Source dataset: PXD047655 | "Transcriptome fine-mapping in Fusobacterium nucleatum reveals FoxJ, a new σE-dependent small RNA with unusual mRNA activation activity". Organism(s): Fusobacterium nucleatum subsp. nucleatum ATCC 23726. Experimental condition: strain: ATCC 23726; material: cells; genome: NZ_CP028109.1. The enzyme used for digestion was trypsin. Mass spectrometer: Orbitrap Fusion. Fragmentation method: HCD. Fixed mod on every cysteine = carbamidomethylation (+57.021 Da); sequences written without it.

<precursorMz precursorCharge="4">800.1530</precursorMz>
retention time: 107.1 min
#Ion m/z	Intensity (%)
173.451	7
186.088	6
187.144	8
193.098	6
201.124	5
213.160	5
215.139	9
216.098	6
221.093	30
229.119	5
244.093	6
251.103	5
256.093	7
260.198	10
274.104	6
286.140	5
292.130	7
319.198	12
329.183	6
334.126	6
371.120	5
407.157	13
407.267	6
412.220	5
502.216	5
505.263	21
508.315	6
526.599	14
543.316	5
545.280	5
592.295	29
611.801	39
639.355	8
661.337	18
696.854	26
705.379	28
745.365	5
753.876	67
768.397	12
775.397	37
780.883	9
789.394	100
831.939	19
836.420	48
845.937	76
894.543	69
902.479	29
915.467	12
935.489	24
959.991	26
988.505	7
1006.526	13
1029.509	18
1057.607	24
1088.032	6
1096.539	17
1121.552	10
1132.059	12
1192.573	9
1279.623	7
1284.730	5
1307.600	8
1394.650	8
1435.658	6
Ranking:
1) NPRPTRAEANDVANAILDGTDAVMLSGETAK (tentative)
2) NPRPTRAEANDVANAIIDGTDAVMLSGETAK (tentative)
These differ only by I and L, which have the same mass.
Fragment matches (top candidate): 789.394 (b(15)++), 845.937 (b(16)++), 753.876 (b(14)++), 836.420 (y(8)+), 611.801 (b(11)++), 902.479 (b(17)++), 592.295 (y(6)+), 705.379 (y(7)+), 696.854 (b(13)++), 959.991 (b(18)++), 935.489 (y(9)+), 505.263 (y(5)+), 661.337 (b(12)++), 1096.539 (b(21)++), 526.599 (b(15)+++), 1006.526 (y(10)+), 1132.059 (b(22)++), 319.198 (y(3)+), 1121.552 (y(11)+), 780.883 (b(15)-NH3++), 1394.650 (y(14)+), 256.093 (internal DGT-H2O), 988.505 (b(19)++), 1279.623 (y(13)+), 1088.032 (b(21)-NH3++), 274.104 (internal DGT), 186.088 (internal AN), 545.280 (b(10)-H2O++), 286.140 (internal DVA), 201.124 (y(2)-NH3+), 745.365 (b(14)-NH3++), 229.119 (internal LD)
Probable co-eluting peptide: YGADYNFEMTFLK (2+, m/z 799.86): 221.093 (b(2)+), 260.198 (y(2)+), 292.130 (b(3)+), 407.157 (b(4)+), 407.267 (y(3)+), 508.315 (y(4)+), 639.355 (y(5)+), 768.397 (y(6)+), 915.467 (y(7)+), 1029.509 (y(8)+), 1192.573 (y(9)+), 1307.600 (y(10)+), 1435.658 (y(12)+)